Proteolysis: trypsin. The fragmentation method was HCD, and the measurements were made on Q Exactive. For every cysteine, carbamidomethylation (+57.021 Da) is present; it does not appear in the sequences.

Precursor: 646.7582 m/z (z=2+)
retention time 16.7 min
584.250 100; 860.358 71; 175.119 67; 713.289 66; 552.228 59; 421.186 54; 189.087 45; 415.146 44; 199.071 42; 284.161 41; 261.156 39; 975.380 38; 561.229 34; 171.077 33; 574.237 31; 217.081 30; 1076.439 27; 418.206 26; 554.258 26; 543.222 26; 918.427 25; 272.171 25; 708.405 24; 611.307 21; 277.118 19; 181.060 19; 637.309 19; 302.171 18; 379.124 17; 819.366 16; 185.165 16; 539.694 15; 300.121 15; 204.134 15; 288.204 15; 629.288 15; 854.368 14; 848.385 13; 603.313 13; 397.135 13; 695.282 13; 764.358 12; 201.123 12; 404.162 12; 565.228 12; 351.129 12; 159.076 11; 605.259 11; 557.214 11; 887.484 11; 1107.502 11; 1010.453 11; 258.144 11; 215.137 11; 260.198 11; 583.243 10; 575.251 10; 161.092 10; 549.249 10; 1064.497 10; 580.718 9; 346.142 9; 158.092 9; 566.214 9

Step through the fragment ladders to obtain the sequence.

In neutral form, the 2+ precursor at m/z 646.7582 has a mass of 1291.502 Da.

Series: y; read from: C-terminus; start: water plus a proton (19.018):
y2 261.156: +242.138 = a gap (could be E + L/I, or K + N, in either order)
y3 421.186: +160.030 = C(+57.02)
y4 584.250: +163.064 = Y
y5 713.289: +129.039 = E
y6 860.358: +147.069 = F
y7 975.380: +115.022 = D
y8 1076.439: +101.059 = T
Intact peptide (MH+) less the final y ion: 216.07 = a gap (could be D + T, or E + S, in either order)

Sequence with mass gaps: <gap 216.07>TDFEYC<gap 242.138>.

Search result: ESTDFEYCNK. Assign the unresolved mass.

ES accounts for the 216.07 gap (calc. 216.075).
NK accounts for the 242.138 gap (calc. 242.138).
Peptide mass: 1291.503 Da (calculated).

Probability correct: 0.99
Identified fragments: 261.16 y2, 421.19 y3, 584.25 y4, 713.29 y5, 860.36 y6, 975.38 y7, 1076.44 y8, 217.08 b2, 404.16 y3-17, 695.28 y5-18, 199.07 b2-18, 300.12 b3-18, 415.15 b4-18, 189.09 a2